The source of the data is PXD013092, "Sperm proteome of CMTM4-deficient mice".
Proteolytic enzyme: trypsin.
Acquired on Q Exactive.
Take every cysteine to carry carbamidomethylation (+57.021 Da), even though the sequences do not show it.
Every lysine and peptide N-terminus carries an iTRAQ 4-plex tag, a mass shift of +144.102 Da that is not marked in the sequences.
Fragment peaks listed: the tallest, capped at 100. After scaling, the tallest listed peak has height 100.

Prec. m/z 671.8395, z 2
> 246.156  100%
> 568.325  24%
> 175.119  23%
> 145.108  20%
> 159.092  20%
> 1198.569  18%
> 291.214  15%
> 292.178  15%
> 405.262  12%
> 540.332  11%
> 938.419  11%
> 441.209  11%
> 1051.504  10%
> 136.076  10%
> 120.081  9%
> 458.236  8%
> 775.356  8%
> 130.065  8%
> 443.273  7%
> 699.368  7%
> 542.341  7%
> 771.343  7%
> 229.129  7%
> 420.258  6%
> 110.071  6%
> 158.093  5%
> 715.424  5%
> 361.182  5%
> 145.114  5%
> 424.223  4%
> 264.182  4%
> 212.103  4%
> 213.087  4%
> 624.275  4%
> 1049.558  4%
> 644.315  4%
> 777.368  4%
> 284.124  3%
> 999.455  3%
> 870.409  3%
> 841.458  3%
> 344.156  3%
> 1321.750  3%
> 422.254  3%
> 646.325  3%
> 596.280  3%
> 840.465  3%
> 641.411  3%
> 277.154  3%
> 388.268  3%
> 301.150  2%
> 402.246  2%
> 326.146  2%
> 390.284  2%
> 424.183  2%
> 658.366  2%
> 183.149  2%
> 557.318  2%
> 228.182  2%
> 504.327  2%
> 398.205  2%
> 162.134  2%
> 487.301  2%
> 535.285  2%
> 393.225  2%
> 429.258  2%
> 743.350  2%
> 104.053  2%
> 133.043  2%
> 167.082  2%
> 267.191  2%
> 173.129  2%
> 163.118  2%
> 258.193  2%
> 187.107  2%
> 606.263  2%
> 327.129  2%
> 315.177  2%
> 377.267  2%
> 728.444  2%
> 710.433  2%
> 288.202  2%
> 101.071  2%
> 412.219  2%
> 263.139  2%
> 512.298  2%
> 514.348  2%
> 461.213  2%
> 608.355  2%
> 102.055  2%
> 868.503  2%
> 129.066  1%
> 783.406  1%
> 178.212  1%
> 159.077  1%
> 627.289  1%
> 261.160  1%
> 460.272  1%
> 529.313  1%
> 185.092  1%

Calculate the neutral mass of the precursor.
1341.664 Da, calculated as (m/z − 1.00728) × 2.

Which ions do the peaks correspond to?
[(104.05, "immonium M"), (120.08, "immonium F"), (136.08, "immonium Y"), (145.11, "whole tag"), (158.09, "y1-NH3"), (159.09, "immonium W"), (175.12, "y1"), (185.09, "int(PN(+0.98)-CO)"), (213.09, "int(PN(+0.98))"), (229.13, "y2-NH3"), (246.16, "y2"), (264.18, "a1"), (277.15, "int(LY)"), (284.12, "int(PN(+0.98)A)"), (292.18, "b1"), (344.16, "y3-NH3"), (361.18, "y3"), (377.27, "a2"), (405.26, "b2"), (441.21, "y4-NH3"), (458.24, "y4"), (540.33, "a3"), (568.33, "b3"), (627.29, "y5-NH3"), (644.32, "y5"), (699.37, "b4"), (775.36, "y6"), (938.42, "y7"), (1051.50, "y8")]

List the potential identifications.
FLYMWPN(+0.98)AR - near certain, 99%